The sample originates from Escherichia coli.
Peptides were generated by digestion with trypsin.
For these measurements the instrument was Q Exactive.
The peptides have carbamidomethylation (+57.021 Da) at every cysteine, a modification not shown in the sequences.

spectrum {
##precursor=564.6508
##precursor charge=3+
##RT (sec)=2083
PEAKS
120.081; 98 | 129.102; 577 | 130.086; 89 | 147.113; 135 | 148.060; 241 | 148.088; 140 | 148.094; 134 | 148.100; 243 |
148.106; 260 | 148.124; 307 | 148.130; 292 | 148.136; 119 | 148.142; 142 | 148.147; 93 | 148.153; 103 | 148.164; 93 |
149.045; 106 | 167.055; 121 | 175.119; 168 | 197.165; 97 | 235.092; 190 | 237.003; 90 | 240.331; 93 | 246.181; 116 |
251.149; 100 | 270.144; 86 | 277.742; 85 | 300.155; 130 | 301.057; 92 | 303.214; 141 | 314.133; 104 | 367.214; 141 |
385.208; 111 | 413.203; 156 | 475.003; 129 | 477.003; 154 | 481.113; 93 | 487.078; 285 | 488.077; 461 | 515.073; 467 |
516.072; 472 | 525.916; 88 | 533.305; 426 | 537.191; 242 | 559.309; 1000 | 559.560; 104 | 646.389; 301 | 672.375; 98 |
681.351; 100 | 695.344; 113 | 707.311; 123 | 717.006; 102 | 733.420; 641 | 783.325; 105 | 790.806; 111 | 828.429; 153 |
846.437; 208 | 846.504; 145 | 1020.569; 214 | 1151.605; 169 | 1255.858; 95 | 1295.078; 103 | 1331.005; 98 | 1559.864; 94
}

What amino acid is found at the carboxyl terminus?
Arginine (R)

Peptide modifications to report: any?
Modifications to report: none.

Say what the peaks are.
175.119 = y1, 300.155 = internal-IDA, 303.214 = y2, 367.214 = y6++, 533.305 = y4, 646.389 = y5, 672.375 = b6, 733.420 = y6, 828.429 = b8-H2O, 846.437 = b8, 846.504 = y7, 1020.569 = y9, 1151.605 = y10

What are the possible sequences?
KIDAIMSSLSITEKR (confident)

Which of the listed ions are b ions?
b6 and b8.